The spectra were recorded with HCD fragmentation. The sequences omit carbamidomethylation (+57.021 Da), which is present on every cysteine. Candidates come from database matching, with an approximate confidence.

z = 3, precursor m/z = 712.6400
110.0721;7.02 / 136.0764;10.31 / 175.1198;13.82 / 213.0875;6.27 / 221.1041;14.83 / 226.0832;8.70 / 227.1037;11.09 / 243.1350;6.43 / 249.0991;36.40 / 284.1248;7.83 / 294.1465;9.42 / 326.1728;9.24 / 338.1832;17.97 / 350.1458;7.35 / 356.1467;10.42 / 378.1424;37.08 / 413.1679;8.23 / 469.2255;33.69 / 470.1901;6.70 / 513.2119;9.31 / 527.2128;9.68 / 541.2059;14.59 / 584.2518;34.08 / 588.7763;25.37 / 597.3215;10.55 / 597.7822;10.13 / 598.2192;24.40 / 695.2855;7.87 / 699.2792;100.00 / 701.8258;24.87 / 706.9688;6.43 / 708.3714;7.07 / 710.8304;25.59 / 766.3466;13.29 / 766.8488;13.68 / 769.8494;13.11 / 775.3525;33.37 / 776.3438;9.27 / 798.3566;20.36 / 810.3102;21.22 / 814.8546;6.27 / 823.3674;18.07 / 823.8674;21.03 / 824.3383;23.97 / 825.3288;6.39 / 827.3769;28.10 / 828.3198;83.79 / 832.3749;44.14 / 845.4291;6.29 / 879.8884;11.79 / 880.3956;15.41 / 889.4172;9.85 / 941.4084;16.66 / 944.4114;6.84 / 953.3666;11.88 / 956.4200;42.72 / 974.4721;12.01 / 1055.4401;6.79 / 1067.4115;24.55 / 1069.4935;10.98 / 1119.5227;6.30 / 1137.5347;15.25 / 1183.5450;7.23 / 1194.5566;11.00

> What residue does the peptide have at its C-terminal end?
Lysine, written K.

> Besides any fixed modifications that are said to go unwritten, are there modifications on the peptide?
Yes. On the peptide: cyclisation to pyroglutamate on the N-terminus.

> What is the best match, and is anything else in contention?
  (pyro)-QHEYGPEENLEDDMYRK, probability 99%

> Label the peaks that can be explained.
- immonium H, 110.0721
- immonium Y, 136.0764
- a2, 221.1041
- b2, 249.0991
- internal-GPE, 284.1248
- a3, 350.1458
- internal-PEE, 356.1467
- b3, 378.1424
- internal-GPEE, 413.1679
- internal-PEEN, 470.1901
- a4, 513.2119
- b4, 541.2059
- y4, 597.3215
- b6, 695.2855
- precursor-NH3^3+, 706.9688
- y12^2+, 769.8494
- y13^2+, 798.3566
- y6, 827.3769
- y14^2+, 879.8884
- y14^2+ isotope, 880.3956
- y15^2+, 944.4114
- b8, 953.3666
- y7, 956.4200
- b9, 1067.4115
- y8, 1069.4935
- y9, 1183.5450